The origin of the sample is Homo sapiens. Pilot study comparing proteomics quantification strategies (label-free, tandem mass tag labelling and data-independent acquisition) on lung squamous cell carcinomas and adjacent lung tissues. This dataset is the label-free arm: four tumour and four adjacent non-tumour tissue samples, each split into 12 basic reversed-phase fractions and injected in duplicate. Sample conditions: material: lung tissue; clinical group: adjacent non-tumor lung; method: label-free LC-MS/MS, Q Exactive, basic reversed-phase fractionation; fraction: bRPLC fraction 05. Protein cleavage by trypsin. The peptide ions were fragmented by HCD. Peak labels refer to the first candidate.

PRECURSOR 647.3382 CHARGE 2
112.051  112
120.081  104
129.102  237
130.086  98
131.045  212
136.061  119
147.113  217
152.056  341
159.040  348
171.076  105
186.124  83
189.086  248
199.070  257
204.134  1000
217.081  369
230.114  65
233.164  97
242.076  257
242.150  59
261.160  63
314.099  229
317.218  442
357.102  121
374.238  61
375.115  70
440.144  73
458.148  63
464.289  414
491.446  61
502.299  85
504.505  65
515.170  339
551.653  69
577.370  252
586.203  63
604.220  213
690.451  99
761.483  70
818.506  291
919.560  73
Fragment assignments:
| m/z | ion |
|---|---|
| 120.081 | Imm-F |
| 129.102 | y1-H2O |
| 130.086 | y1-NH3 |
| 131.045 | a1 |
| 147.113 | y1 |
| 159.040 | b1 |
| 186.124 | y2-H2O |
| 189.086 | int TD-CO |
| 199.070 | int TD-H2O |
| 204.134 | y2 |
| 217.081 | int TD |
| 230.114 | int TGA |
| 233.164 | int LF-CO |
| 242.076 | b2-H2O |
| 242.150 | int GAL |
| 261.160 | int LF |
| 317.218 | y3 |
| 357.102 | b3-H2O |
| 375.115 | b3 |
| 458.148 | b4-H2O |
| 464.289 | y4 |
| 515.170 | b5-H2O |
| 577.370 | y5 |
| 604.220 | b6 |
| 690.451 | y6 |
| 818.506 | y8 |
| 919.560 | y9 |
Potential peptides:
1. (carb)-DTDTGALLFIGK [99%]
Formula: C57H92N14O20; Calculated mass: 1292.6612 Da; Error: +0.5 ppm; Share of listed intensity explained: 81%; Organism: Homo sapiens; Measured neutral mass: 1292.662 Da; Order taken from the database: T2-D3, G5-A6